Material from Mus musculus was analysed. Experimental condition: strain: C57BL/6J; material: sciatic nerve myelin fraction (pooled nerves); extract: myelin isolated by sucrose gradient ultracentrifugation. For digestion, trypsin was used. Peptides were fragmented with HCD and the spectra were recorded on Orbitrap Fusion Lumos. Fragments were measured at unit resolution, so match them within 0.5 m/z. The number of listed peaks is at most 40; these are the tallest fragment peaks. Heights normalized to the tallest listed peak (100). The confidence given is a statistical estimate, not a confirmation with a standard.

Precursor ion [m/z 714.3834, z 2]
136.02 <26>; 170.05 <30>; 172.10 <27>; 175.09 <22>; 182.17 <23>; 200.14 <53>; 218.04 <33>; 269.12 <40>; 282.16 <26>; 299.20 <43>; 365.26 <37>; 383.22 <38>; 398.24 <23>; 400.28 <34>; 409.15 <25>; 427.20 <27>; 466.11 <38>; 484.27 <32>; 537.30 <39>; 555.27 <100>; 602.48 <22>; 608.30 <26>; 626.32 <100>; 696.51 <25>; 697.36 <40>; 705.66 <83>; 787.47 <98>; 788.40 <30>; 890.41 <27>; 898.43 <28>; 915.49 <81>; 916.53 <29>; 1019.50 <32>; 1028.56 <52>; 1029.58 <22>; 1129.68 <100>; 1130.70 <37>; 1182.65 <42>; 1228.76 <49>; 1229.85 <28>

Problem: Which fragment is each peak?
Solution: 175.09 -> y1; 602.48 -> y5; 787.47 -> y7; 915.49 -> y8; 1028.56 -> y9; 1129.68 -> y10; 1228.76 -> y11; 200.14 -> b2; 299.20 -> b3; 400.28 -> b4; 898.43 -> y8-NH3; 182.17 -> b2-H2O; 282.16 -> b3-NH3; 383.22 -> b4-NH3; 172.10 -> a2; 705.66 -> precursor-H2O++; 788.40 -> y7 M+1; 916.53 -> y8 M+1; 1029.58 -> y9 M+1; 1130.70 -> y10 M+1; 1229.85 -> y11 M+1

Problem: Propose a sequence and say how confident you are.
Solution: QAVTLQGQALENR
Confidence: 0.99

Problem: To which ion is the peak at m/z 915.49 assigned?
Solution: The signal at m/z 915.49 corresponds to y8, namely the last 8 residues (QGQALENR), charge 1+.